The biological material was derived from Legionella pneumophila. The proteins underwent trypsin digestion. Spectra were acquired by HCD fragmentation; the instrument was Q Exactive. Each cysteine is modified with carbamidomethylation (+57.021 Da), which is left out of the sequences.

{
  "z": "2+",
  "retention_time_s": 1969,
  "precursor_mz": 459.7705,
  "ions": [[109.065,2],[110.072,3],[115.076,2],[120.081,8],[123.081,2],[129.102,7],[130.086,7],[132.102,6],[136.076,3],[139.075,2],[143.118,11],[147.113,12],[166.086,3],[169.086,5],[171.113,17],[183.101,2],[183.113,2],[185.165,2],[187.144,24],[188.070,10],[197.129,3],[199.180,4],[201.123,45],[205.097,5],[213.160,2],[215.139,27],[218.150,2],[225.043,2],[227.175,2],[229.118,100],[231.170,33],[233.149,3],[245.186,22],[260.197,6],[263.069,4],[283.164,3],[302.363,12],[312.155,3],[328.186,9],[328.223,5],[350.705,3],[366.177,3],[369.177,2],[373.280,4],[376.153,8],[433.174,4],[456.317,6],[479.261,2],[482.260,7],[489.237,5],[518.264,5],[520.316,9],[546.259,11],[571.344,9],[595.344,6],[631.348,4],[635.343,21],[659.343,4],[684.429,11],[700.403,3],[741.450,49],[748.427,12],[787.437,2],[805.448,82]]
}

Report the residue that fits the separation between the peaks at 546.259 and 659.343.
A difference of 113.084 is observed; it matches leucine or isoleucine (L/I), residue mass 113.084.

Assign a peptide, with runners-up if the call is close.
1) IGIDM[Oxidation]LIK, 99%

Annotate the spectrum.
147.113 y1; 260.197 y2; 373.280 y3; 520.316 y4; 635.343 y5; 748.427 y6; 805.448 y7; 171.113 b2; 546.259 b5; 659.343 b6; 129.102 y1-H2O; 130.086 y1-NH3; 456.317 y4-CH4SO; 571.344 y5-CH4SO; 684.429 y6-CH4SO; 741.450 y7-CH4SO; 787.437 y7-H2O; 482.260 b5-CH4SO; 595.344 b6-CH4SO; 143.118 a2; 518.264 a5; 631.348 a6; 376.153 internal IDM[Oxidation]; 433.174 internal GIDM[Oxidation]; 489.237 internal IDM[Oxidation]L

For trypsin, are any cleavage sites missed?
None present.

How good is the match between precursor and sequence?
m/z (calc) = 459.7701; error = +0.9 ppm.

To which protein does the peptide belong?
Zn-dependent protease (C3928_06040, A0A2S6F2B7), residues 208 to 215; it is shared, with other genes numbering 4.

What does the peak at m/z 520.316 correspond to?
The signal at m/z 520.316 is annotated y4: the last 4 residues (MLIK), charge 1+.